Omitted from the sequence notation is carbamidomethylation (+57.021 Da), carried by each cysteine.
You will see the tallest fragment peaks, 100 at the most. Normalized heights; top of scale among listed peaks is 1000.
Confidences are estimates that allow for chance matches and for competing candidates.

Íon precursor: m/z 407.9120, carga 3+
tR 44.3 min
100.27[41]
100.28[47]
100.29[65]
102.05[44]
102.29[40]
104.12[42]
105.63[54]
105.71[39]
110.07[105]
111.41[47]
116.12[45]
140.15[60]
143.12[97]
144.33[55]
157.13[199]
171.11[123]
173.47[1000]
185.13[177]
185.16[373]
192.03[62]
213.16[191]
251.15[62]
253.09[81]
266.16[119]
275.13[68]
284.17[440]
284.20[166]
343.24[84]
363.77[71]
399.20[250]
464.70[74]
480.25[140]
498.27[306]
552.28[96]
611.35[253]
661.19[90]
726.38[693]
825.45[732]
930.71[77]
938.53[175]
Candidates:
- LAVIVDIVDHK | 65%
- IAVIVDIVDHK | 35%
The sequence fits with Ile and with Leu.
Precursor neutral mass: 1220.714 Da
Assignments (top candidate):
110.07	immonium H
143.12	int AV-CO
157.13	a2
171.11	int AV
185.13	b2
185.16	int VI-CO
213.16	int VI
253.09	int DH
266.16	y2-H2O
284.17	y2
284.20	b3
399.20	y3
480.25	y4-H2O
498.27	y4
611.35	y5
726.38	y6
825.45	y7
938.53	y8

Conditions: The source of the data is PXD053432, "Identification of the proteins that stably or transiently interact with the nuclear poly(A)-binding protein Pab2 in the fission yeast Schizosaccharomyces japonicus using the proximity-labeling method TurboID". The sample analysed here came from Schizosaccharomyces japonicus. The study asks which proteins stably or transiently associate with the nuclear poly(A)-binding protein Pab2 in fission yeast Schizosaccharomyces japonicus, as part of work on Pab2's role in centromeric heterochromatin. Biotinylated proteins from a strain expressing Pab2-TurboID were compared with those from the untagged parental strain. Sample conditions: material: vegetative cells; genotype: Pab2-TurboID fusion; treatment: bait: Pab2-TurboID proximity labeling; extract: streptavidin enrichment of biotinylated proteins. The sample was digested using trypsin. Instrument: Orbitrap Fusion, HCD.